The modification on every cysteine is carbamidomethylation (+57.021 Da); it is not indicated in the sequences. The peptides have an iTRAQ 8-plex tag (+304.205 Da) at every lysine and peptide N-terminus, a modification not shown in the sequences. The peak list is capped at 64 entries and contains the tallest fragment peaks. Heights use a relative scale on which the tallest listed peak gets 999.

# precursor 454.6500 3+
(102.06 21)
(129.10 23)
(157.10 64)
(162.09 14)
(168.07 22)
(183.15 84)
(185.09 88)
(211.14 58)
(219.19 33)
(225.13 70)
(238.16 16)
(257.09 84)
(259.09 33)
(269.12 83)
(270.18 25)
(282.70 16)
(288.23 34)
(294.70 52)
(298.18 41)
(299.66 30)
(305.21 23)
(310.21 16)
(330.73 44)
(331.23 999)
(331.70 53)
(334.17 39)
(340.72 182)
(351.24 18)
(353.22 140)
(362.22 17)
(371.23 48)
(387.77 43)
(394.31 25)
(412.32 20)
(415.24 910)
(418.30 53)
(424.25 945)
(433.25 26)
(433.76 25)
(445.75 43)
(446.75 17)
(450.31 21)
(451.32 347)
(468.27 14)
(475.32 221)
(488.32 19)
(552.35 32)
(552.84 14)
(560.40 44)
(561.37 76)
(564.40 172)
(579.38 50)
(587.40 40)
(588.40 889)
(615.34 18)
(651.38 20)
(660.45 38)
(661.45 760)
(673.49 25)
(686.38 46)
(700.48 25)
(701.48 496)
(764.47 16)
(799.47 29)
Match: LGLIPLK - firm
Chemical formula: C51[13C]14H116N14[15N]2O14
Calculated mass: 1360.9267 Da
Bond coverage: 6 of 6
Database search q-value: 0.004
From protein: DNA-directed RNA polymerase RpoA/D/Rpb3-type domain-containing protein (PTTT1_LOCUS8093, A0A8J9SX61)
Residues: 61-67
Organism: Phaeodactylum tricornutum
Order not fixed by the main ion series: none
Explained peaks:
183.15	internal-IP-CO
211.14	internal-IP
282.70	y2++
305.21	intact tag
331.23	y3++
387.77	y4++
418.30	b1
451.32	y1
475.32	b2
560.40	a3
564.40	y2
588.40	b3
661.45	y3
673.49	a4
701.48	b4

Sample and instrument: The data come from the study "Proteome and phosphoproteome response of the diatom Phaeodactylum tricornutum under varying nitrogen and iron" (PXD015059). This one is from Phaeodactylum tricornutum. Sample details: material: cells. Digestion was done with trypsin. Source instrument: LTQ Orbitrap Velos.